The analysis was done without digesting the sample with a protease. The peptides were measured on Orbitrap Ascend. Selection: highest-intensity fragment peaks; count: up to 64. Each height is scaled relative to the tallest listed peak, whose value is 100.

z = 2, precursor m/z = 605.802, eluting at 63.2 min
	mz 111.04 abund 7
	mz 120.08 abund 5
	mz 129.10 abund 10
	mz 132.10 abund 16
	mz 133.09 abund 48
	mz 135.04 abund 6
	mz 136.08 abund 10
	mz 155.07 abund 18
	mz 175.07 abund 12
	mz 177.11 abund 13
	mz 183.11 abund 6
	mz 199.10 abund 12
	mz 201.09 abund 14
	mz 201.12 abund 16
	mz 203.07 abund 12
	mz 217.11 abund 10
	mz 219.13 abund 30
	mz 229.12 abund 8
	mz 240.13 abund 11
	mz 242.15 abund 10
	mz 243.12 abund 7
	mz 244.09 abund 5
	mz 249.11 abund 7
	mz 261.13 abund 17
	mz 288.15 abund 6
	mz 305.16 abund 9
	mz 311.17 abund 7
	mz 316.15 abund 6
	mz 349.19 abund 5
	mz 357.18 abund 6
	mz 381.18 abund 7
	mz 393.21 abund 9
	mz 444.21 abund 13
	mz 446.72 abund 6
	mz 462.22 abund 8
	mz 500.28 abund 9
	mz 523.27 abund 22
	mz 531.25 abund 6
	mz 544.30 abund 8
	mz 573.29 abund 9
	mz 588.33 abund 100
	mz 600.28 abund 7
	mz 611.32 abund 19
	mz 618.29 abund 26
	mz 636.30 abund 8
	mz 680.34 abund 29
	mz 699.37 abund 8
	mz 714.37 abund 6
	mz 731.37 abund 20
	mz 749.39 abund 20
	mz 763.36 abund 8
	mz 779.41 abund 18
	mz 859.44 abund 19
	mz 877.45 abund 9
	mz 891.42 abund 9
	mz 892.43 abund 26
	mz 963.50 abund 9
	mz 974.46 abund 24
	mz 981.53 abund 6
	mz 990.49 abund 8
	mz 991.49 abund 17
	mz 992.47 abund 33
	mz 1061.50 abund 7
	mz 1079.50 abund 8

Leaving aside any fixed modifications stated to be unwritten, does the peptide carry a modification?
Modifications to report: none.

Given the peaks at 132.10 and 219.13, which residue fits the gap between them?
With a residue mass of 87.03, serine (S) matches the gap of 87.03.

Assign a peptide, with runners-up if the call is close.
EKASGYLQDSL - secure, 99%

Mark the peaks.
y1: 132.10
Imm-Y: 136.08
y2-H2O: 201.12
y2: 219.13
b2-H2O: 240.13
b3-H2O: 311.17
y3-H2O: 316.15
int LQD: 357.18
y4-H2O: 444.21
y4: 462.22
b10-H2O^2+: 531.25
b6-H2O: 618.29
b6: 636.30
b7-H2O: 731.37
b7: 749.39
b8-H2O: 859.44
b8: 877.45
b9-H2O: 974.46
b9: 992.47
b10-H2O: 1061.50
b10: 1079.50

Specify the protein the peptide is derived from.
Sterol regulatory element-binding protein 1 (SREBF1, P36956), residues 946 to 956.

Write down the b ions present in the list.
b6, b7, b8, b9 and b10.

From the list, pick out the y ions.
y1, y2 and y4.